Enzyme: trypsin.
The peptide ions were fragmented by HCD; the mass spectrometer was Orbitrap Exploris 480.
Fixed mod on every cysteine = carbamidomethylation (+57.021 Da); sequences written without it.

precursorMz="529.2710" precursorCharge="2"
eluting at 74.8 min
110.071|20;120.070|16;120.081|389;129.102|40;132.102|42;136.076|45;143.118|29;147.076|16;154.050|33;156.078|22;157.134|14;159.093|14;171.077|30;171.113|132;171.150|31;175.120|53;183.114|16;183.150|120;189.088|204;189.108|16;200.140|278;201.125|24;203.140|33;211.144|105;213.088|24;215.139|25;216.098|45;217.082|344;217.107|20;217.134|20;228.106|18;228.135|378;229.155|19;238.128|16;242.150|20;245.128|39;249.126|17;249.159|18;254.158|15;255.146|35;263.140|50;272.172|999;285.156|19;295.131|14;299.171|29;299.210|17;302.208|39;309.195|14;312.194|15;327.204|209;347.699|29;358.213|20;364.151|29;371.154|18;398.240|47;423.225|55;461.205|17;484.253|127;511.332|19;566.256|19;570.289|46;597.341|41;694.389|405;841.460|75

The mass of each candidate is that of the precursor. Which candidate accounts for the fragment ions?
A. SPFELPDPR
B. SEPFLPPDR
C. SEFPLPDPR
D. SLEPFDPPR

C, i.e. SEFPLPDPR.

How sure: high, 99%
Annotated peaks:
* 175.12 = y1 +R
* 272.17 = y2 +P
* 484.25 = y4 +PD
* 597.34 = y5 +L
* 299.17 = y5(2+)
* 694.39 = y6 +P
* 347.70 = y6(2+)
* 841.46 = y7 +F
* 217.08 = b2 +SE
* 364.15 = b3 +F
* 461.21 = b4 +P
* 255.15 = y2-NH3
* 189.09 = a2
* 183.15 = internal PL-CO
* 211.14 = internal PL
* 213.09 = internal PD
* 217.13 = internal FP-CO
* 245.13 = internal FP
* 358.21 = internal FPL
* 423.23 = internal PLPD
* 120.08 = Imm-F